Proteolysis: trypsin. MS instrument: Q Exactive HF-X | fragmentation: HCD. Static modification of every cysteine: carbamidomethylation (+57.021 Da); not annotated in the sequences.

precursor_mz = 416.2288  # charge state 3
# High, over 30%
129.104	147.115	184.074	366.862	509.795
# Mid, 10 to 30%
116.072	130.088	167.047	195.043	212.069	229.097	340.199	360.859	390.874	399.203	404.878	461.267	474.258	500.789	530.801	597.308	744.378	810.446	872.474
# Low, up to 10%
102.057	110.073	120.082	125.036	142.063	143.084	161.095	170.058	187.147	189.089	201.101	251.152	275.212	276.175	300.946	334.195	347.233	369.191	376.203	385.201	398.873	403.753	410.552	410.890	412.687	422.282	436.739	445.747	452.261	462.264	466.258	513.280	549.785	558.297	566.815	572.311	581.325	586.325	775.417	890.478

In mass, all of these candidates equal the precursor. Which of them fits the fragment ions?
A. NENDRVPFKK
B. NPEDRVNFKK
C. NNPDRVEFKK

Answer: C
How many b and y ions match? 4 for A, 4 for B and 8 for C.

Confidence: 0.99
Assigned peaks: y1 +K = 147.12, y2 +K = 275.21, y3 +F = 422.28, y6^2 +RVE = 403.75, y7^2 +D = 461.27, y8^2 +P = 509.80, y8^3 = 340.20, y9^2 +N = 566.82, b2 +NN = 229.10, y1-H2O = 129.10, y1-NH3 = 130.09, y7-H2O^2 = 452.26, y8-H2O^2 = 500.79, b2-NH3 = 212.07, a2 = 201.10, precursor-NH3^3 = 410.55, int. PDR = 369.19, int. PDRVE = 597.31, int. PDRVEF = 744.38, Imm-E = 102.06, Imm-F = 120.08, precursor-NH3^3 13C = 410.89